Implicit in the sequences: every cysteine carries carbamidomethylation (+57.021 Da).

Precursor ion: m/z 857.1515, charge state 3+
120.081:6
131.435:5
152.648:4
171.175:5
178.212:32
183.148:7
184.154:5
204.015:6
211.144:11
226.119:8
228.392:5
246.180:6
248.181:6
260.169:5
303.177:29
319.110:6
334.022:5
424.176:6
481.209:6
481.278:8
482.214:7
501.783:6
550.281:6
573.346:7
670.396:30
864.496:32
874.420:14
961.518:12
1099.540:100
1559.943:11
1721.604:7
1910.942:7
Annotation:
y2 +QR 303.177
y7 874.420
y9 +PQ 1099.540
y9^2 550.281
Best match: GILPPPPPPPALPLIPQLEDVDQR
Estimated probability: 60%

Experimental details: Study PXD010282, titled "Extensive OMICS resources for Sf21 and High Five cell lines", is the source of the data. The study covers Spodoptera frugiperda and Trichoplusia ni. Cleaved with trypsin. The software merged each recognised isotope cluster into one peak at charge 1.